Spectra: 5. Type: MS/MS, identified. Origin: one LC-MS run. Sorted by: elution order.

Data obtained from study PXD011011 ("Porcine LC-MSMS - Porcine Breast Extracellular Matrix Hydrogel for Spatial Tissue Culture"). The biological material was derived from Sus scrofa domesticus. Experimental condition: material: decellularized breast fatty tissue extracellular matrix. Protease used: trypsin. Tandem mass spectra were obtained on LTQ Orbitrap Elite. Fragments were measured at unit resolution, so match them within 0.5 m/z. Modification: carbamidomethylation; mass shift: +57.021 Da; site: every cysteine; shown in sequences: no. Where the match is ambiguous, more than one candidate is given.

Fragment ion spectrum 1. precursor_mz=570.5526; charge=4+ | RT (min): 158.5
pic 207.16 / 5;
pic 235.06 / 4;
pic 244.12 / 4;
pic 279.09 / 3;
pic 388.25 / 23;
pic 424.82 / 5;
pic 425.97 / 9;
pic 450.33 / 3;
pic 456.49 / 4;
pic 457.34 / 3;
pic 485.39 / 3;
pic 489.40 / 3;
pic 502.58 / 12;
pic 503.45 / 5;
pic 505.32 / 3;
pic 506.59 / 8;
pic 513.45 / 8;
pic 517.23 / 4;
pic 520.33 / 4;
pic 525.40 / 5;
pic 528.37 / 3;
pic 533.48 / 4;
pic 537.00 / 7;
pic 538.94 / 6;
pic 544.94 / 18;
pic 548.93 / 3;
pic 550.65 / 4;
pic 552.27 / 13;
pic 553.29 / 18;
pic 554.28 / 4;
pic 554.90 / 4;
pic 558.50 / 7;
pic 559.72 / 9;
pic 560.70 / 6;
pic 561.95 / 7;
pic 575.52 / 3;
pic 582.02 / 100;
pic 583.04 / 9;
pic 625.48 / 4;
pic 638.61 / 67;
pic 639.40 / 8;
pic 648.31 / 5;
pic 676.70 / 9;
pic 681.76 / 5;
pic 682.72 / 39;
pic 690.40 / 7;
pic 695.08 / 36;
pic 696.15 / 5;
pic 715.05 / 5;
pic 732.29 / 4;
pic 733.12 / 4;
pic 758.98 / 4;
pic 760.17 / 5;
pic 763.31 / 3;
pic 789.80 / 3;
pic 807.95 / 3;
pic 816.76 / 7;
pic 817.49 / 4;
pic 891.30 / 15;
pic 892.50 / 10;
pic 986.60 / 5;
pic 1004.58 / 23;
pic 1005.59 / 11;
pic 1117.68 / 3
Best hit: SFGDLQDQLLPYIVGIAHRH
Confidence in the match: 0.99
PTMs: none
Fragment matches:
pic 207.16 / 5 "a2";
pic 235.06 / 4 "b2";
pic 244.12 / 4 "unassigned";
pic 279.09 / 3 "unassigned";
pic 388.25 / 23 "y10³⁺";
pic 424.82 / 5 "unassigned";
pic 425.97 / 9 "y11³⁺";
pic 450.33 / 3 "unassigned";
pic 456.49 / 4 "unassigned";
pic 457.34 / 3 "unassigned";
pic 485.39 / 3 "unassigned";
pic 489.40 / 3 "unassigned";
pic 502.58 / 12 "unassigned";
pic 503.45 / 5 "unassigned";
pic 505.32 / 3 "unassigned";
pic 506.59 / 8 "y13³⁺";
pic 513.45 / 8 "unassigned";
pic 517.23 / 4 "unassigned";
pic 520.33 / 4 "unassigned";
pic 525.40 / 5 "unassigned";
pic 528.37 / 3 "unassigned";
pic 533.48 / 4 "unassigned";
pic 537.00 / 7 "unassigned";
pic 538.94 / 6 "unassigned";
pic 544.94 / 18 "y14³⁺";
pic 548.93 / 3 "unassigned";
pic 550.65 / 4 "unassigned";
pic 552.27 / 13 "unassigned";
pic 553.29 / 18 "unassigned";
pic 554.28 / 4 "unassigned";
pic 554.90 / 4 "unassigned";
pic 558.50 / 7 "unassigned";
pic 559.72 / 9 "b10²⁺";
pic 560.70 / 6 "unassigned";
pic 561.95 / 7 "unassigned";
pic 575.52 / 3 "unassigned";
pic 582.02 / 100 "y10²⁺";
pic 583.04 / 9 "unassigned";
pic 625.48 / 4 "unassigned";
pic 638.61 / 67 "y11²⁺";
pic 639.40 / 8 "unassigned";
pic 648.31 / 5 "b6";
pic 676.70 / 9 "unassigned";
pic 681.76 / 5 "unassigned";
pic 682.72 / 39 "y18³⁺";
pic 690.40 / 7 "y6";
pic 695.08 / 36 "y12²⁺";
pic 696.15 / 5 "unassigned";
pic 715.05 / 5 "unassigned";
pic 732.29 / 4 "unassigned";
pic 733.12 / 4 "unassigned";
pic 758.98 / 4 "y13²⁺";
pic 760.17 / 5 "unassigned";
pic 763.31 / 3 "b7";
pic 789.80 / 3 "unassigned";
pic 807.95 / 3 "unassigned";
pic 816.76 / 7 "unassigned";
pic 817.49 / 4 "unassigned";
pic 891.30 / 15 "b8";
pic 892.50 / 10 "unassigned";
pic 986.60 / 5 "unassigned";
pic 1004.58 / 23 "b9";
pic 1005.59 / 11 "b9 iso1";
pic 1117.68 / 3 "b10"

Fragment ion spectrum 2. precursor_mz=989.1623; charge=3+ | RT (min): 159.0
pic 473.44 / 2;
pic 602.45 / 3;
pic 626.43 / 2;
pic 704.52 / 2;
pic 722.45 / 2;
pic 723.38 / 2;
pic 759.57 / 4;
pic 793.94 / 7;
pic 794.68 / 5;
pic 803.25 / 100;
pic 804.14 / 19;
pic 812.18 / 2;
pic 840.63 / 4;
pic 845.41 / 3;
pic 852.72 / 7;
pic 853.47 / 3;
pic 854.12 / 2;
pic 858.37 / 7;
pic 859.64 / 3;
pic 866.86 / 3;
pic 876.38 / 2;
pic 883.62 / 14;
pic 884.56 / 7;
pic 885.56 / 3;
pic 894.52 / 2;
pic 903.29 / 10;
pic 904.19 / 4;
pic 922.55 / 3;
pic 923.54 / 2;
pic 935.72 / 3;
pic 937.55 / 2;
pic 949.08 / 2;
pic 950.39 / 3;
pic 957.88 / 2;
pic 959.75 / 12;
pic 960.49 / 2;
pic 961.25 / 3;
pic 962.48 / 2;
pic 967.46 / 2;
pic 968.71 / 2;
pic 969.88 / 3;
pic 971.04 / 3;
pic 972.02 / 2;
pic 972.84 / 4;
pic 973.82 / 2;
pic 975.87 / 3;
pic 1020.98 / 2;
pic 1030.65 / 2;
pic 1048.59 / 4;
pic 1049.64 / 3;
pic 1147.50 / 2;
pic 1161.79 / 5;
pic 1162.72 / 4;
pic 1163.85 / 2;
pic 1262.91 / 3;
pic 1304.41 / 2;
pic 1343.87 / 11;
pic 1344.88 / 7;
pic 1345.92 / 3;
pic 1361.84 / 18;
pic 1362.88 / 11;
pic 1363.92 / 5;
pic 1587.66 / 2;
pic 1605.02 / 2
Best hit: AIDDTGTFQVITVPSGTDYTPALEGLQR
Confidence in the match: 0.90
PTMs: none
Fragment matches:
pic 473.44 / 2 "y4";
pic 602.45 / 3 "y5";
pic 626.43 / 2 "unassigned";
pic 704.52 / 2 "unassigned";
pic 722.45 / 2 "unassigned";
pic 723.38 / 2 "unassigned";
pic 759.57 / 4 "unassigned";
pic 793.94 / 7 "unassigned";
pic 794.68 / 5 "unassigned";
pic 803.25 / 100 "y15²⁺";
pic 804.14 / 19 "unassigned";
pic 812.18 / 2 "unassigned";
pic 840.63 / 4 "unassigned";
pic 845.41 / 3 "unassigned";
pic 852.72 / 7 "unassigned";
pic 853.47 / 3 "unassigned";
pic 854.12 / 2 "unassigned";
pic 858.37 / 7 "unassigned";
pic 859.64 / 3 "unassigned";
pic 866.86 / 3 "unassigned";
pic 876.38 / 2 "unassigned";
pic 883.62 / 14 "y8";
pic 884.56 / 7 "y8 iso1";
pic 885.56 / 3 "unassigned";
pic 894.52 / 2 "unassigned";
pic 903.29 / 10 "y17²⁺";
pic 904.19 / 4 "unassigned";
pic 922.55 / 3 "unassigned";
pic 923.54 / 2 "unassigned";
pic 935.72 / 3 "unassigned";
pic 937.55 / 2 "unassigned";
pic 949.08 / 2 "unassigned";
pic 950.39 / 3 "unassigned";
pic 957.88 / 2 "unassigned";
pic 959.75 / 12 "y18²⁺";
pic 960.49 / 2 "unassigned";
pic 961.25 / 3 "unassigned";
pic 962.48 / 2 "unassigned";
pic 967.46 / 2 "unassigned";
pic 968.71 / 2 "unassigned";
pic 969.88 / 3 "unassigned";
pic 971.04 / 3 "unassigned";
pic 972.02 / 2 "unassigned";
pic 972.84 / 4 "unassigned";
pic 973.82 / 2 "unassigned";
pic 975.87 / 3 "unassigned";
pic 1020.98 / 2 "unassigned";
pic 1030.65 / 2 "b10-H2O";
pic 1048.59 / 4 "b10";
pic 1049.64 / 3 "b10 iso1";
pic 1147.50 / 2 "unassigned";
pic 1161.79 / 5 "b11";
pic 1162.72 / 4 "b11 iso1";
pic 1163.85 / 2 "unassigned";
pic 1262.91 / 3 "unassigned";
pic 1304.41 / 2 "unassigned";
pic 1343.87 / 11 "b13-H2O";
pic 1344.88 / 7 "unassigned";
pic 1345.92 / 3 "unassigned";
pic 1361.84 / 18 "b13";
pic 1362.88 / 11 "b13 iso1";
pic 1363.92 / 5 "unassigned";
pic 1587.66 / 2 "unassigned";
pic 1605.02 / 2 "unassigned"

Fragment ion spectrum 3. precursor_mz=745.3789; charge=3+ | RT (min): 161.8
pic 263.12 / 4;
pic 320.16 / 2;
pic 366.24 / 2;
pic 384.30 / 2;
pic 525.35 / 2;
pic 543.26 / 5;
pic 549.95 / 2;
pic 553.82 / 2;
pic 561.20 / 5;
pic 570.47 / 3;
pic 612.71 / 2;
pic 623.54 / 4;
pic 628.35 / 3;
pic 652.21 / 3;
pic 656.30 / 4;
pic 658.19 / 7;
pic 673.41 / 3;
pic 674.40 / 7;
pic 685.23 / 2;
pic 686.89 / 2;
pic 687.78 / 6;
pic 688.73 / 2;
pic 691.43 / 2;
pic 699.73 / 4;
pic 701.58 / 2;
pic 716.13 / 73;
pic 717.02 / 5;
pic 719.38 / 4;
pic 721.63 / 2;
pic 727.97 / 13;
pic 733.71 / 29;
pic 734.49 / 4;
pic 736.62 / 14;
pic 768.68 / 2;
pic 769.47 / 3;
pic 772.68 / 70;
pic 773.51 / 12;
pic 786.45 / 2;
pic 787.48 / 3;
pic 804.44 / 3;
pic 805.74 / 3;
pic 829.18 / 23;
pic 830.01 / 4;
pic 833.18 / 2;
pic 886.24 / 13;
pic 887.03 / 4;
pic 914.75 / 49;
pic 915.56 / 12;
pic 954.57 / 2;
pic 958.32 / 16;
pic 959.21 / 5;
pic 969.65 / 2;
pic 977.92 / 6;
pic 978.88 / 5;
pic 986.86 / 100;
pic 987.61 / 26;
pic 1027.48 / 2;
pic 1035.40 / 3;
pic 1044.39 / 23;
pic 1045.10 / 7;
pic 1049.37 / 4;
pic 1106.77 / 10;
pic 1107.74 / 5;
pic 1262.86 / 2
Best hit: FDGSGNLLGQFSAVRDFLYK
Confidence in the match: 0.99
PTMs: none
Fragment matches:
pic 263.12 / 4 "b2";
pic 320.16 / 2 "b3";
pic 366.24 / 2 "unassigned";
pic 384.30 / 2 "unassigned";
pic 525.35 / 2 "unassigned";
pic 543.26 / 5 "unassigned";
pic 549.95 / 2 "unassigned";
pic 553.82 / 2 "unassigned";
pic 561.20 / 5 "b6-NH3";
pic 570.47 / 3 "y4";
pic 612.71 / 2 "unassigned";
pic 623.54 / 4 "y10²⁺";
pic 628.35 / 3 "unassigned";
pic 652.21 / 3 "unassigned";
pic 656.30 / 4 "unassigned";
pic 658.19 / 7 "unassigned";
pic 673.41 / 3 "unassigned";
pic 674.40 / 7 "unassigned";
pic 685.23 / 2 "y5";
pic 686.89 / 2 "unassigned";
pic 687.78 / 6 "unassigned";
pic 688.73 / 2 "unassigned";
pic 691.43 / 2 "b7";
pic 699.73 / 4 "unassigned";
pic 701.58 / 2 "unassigned";
pic 716.13 / 73 "y12²⁺";
pic 717.02 / 5 "unassigned";
pic 719.38 / 4 "unassigned";
pic 721.63 / 2 "unassigned";
pic 727.97 / 13 "unassigned";
pic 733.71 / 29 "unassigned";
pic 734.49 / 4 "unassigned";
pic 736.62 / 14 "unassigned";
pic 768.68 / 2 "unassigned";
pic 769.47 / 3 "unassigned";
pic 772.68 / 70 "y13²⁺";
pic 773.51 / 12 "unassigned";
pic 786.45 / 2 "unassigned";
pic 787.48 / 3 "unassigned";
pic 804.44 / 3 "b8";
pic 805.74 / 3 "unassigned";
pic 829.18 / 23 "y14²⁺";
pic 830.01 / 4 "unassigned";
pic 833.18 / 2 "unassigned";
pic 886.24 / 13 "y15²⁺";
pic 887.03 / 4 "unassigned";
pic 914.75 / 49 "y16²⁺";
pic 915.56 / 12 "unassigned";
pic 954.57 / 2 "unassigned";
pic 958.32 / 16 "y17²⁺";
pic 959.21 / 5 "unassigned";
pic 969.65 / 2 "unassigned";
pic 977.92 / 6 "unassigned";
pic 978.88 / 5 "unassigned";
pic 986.86 / 100 "y18²⁺";
pic 987.61 / 26 "unassigned";
pic 1027.48 / 2 "unassigned";
pic 1035.40 / 3 "unassigned";
pic 1044.39 / 23 "y19²⁺ or b19²⁺";
pic 1045.10 / 7 "unassigned";
pic 1049.37 / 4 "unassigned";
pic 1106.77 / 10 "unassigned";
pic 1107.74 / 5 "unassigned";
pic 1262.86 / 2 "unassigned"

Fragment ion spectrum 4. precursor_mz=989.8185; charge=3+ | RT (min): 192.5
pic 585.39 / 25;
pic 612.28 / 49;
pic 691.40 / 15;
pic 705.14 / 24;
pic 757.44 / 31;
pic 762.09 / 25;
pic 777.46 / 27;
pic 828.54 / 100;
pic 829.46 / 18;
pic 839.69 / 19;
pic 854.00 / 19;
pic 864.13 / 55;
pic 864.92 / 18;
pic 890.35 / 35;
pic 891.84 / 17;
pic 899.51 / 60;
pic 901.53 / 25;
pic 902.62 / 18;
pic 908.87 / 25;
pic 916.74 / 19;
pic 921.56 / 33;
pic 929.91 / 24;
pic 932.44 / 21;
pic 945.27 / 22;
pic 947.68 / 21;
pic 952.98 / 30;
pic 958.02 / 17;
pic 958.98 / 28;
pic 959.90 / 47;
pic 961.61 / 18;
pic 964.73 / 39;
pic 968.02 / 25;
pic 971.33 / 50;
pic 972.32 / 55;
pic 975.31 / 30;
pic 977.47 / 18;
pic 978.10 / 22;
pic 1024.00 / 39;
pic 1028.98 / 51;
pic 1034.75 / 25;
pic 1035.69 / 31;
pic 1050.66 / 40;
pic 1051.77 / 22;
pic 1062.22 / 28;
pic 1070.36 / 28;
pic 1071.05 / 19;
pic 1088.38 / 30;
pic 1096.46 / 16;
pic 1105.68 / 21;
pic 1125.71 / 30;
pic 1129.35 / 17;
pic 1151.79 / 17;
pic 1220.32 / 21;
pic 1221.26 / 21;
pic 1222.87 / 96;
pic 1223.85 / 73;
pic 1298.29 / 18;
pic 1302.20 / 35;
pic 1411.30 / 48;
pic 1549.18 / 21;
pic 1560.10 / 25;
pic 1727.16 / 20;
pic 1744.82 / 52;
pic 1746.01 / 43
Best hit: SALM[Oxidation]FNLQEPYFTWPLIAADGGYAFK picked at isotope +1
Confidence in the match: 0.85
Also possible: something else [0.15]
PTMs: oxidation on M4
Fragment matches:
pic 585.39 / 25 "y5";
pic 612.28 / 49 "unassigned";
pic 691.40 / 15 "unassigned";
pic 705.14 / 24 "y13²⁺";
pic 757.44 / 31 "y7";
pic 762.09 / 25 "unassigned";
pic 777.46 / 27 "unassigned";
pic 828.54 / 100 "y8";
pic 829.46 / 18 "y8 iso1";
pic 839.69 / 19 "unassigned";
pic 854.00 / 19 "unassigned";
pic 864.13 / 55 "b14-H2O²⁺";
pic 864.92 / 18 "unassigned";
pic 890.35 / 35 "unassigned";
pic 891.84 / 17 "unassigned";
pic 899.51 / 60 "y9";
pic 901.53 / 25 "y16-H2O²⁺";
pic 902.62 / 18 "unassigned";
pic 908.87 / 25 "unassigned";
pic 916.74 / 19 "unassigned";
pic 921.56 / 33 "b8 or b15²⁺";
pic 929.91 / 24 "unassigned";
pic 932.44 / 21 "unassigned";
pic 945.27 / 22 "unassigned";
pic 947.68 / 21 "unassigned";
pic 952.98 / 30 "unassigned";
pic 958.02 / 17 "unassigned";
pic 958.98 / 28 "y17²⁺";
pic 959.90 / 47 "unassigned";
pic 961.61 / 18 "unassigned";
pic 964.73 / 39 "unassigned";
pic 968.02 / 25 "unassigned";
pic 971.33 / 50 "unassigned";
pic 972.32 / 55 "unassigned";
pic 975.31 / 30 "unassigned";
pic 977.47 / 18 "unassigned";
pic 978.10 / 22 "b16²⁺";
pic 1024.00 / 39 "y18²⁺";
pic 1028.98 / 51 "unassigned";
pic 1034.75 / 25 "b17²⁺";
pic 1035.69 / 31 "unassigned";
pic 1050.66 / 40 "b9";
pic 1051.77 / 22 "b9 iso1";
pic 1062.22 / 28 "unassigned";
pic 1070.36 / 28 "b18²⁺";
pic 1071.05 / 19 "unassigned";
pic 1088.38 / 30 "unassigned";
pic 1096.46 / 16 "unassigned";
pic 1105.68 / 21 "b19²⁺";
pic 1125.71 / 30 "y11";
pic 1129.35 / 17 "unassigned";
pic 1151.79 / 17 "unassigned";
pic 1220.32 / 21 "b22²⁺";
pic 1221.26 / 21 "unassigned";
pic 1222.87 / 96 "y12";
pic 1223.85 / 73 "y12 iso1";
pic 1298.29 / 18 "unassigned";
pic 1302.20 / 35 "unassigned";
pic 1411.30 / 48 "unassigned";
pic 1549.18 / 21 "unassigned";
pic 1560.10 / 25 "unassigned";
pic 1727.16 / 20 "unassigned";
pic 1744.82 / 52 "b14";
pic 1746.01 / 43 "b14 iso1"

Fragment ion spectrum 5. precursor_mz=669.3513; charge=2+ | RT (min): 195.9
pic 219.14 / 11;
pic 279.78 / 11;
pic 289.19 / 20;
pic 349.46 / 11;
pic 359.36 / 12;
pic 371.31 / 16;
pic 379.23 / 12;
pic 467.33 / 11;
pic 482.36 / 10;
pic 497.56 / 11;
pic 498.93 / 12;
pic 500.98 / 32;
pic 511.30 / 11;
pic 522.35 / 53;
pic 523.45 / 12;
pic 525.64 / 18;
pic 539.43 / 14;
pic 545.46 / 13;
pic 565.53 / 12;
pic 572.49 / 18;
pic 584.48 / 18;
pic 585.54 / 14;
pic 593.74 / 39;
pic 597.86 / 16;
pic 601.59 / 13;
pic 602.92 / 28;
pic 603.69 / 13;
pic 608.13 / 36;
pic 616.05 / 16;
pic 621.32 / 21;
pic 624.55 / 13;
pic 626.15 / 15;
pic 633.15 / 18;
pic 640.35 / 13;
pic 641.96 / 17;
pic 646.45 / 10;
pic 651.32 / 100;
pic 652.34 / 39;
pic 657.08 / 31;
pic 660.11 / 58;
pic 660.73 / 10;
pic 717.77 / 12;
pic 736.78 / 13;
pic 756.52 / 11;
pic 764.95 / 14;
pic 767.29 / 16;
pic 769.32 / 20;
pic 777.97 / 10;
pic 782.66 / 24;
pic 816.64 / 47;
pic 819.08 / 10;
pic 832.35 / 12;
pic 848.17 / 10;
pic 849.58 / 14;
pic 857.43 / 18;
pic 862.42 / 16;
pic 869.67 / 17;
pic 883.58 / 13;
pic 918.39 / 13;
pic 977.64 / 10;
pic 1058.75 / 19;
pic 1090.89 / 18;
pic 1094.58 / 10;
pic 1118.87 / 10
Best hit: LFDLLDVLEFN
Confidence in the match: 0.95
PTMs: none
Fragment matches:
pic 219.14 / 11 "unassigned";
pic 279.78 / 11 "unassigned";
pic 289.19 / 20 "unassigned";
pic 349.46 / 11 "unassigned";
pic 359.36 / 12 "unassigned";
pic 371.31 / 16 "unassigned";
pic 379.23 / 12 "unassigned";
pic 467.33 / 11 "unassigned";
pic 482.36 / 10 "unassigned";
pic 497.56 / 11 "unassigned";
pic 498.93 / 12 "unassigned";
pic 500.98 / 32 "unassigned";
pic 511.30 / 11 "unassigned";
pic 522.35 / 53 "y4";
pic 523.45 / 12 "y4 iso1";
pic 525.64 / 18 "unassigned";
pic 539.43 / 14 "unassigned";
pic 545.46 / 13 "unassigned";
pic 565.53 / 12 "unassigned";
pic 572.49 / 18 "unassigned";
pic 584.48 / 18 "b5-H2O";
pic 585.54 / 14 "unassigned";
pic 593.74 / 39 "unassigned";
pic 597.86 / 16 "unassigned";
pic 601.59 / 13 "unassigned";
pic 602.92 / 28 "unassigned";
pic 603.69 / 13 "unassigned";
pic 608.13 / 36 "unassigned";
pic 616.05 / 16 "unassigned";
pic 621.32 / 21 "y5";
pic 624.55 / 13 "unassigned";
pic 626.15 / 15 "unassigned";
pic 633.15 / 18 "unassigned";
pic 640.35 / 13 "unassigned";
pic 641.96 / 17 "unassigned";
pic 646.45 / 10 "unassigned";
pic 651.32 / 100 "unassigned";
pic 652.34 / 39 "unassigned";
pic 657.08 / 31 "unassigned";
pic 660.11 / 58 "parent-H2O²⁺";
pic 660.73 / 10 "unassigned";
pic 717.77 / 12 "unassigned";
pic 736.78 / 13 "unassigned";
pic 756.52 / 11 "unassigned";
pic 764.95 / 14 "unassigned";
pic 767.29 / 16 "unassigned";
pic 769.32 / 20 "unassigned";
pic 777.97 / 10 "unassigned";
pic 782.66 / 24 "unassigned";
pic 816.64 / 47 "b7";
pic 819.08 / 10 "unassigned";
pic 832.35 / 12 "unassigned";
pic 848.17 / 10 "unassigned";
pic 849.58 / 14 "y7";
pic 857.43 / 18 "unassigned";
pic 862.42 / 16 "unassigned";
pic 869.67 / 17 "unassigned";
pic 883.58 / 13 "unassigned";
pic 918.39 / 13 "unassigned";
pic 977.64 / 10 "unassigned";
pic 1058.75 / 19 "b9";
pic 1090.89 / 18 "unassigned";
pic 1094.58 / 10 "unassigned";
pic 1118.87 / 10 "unassigned"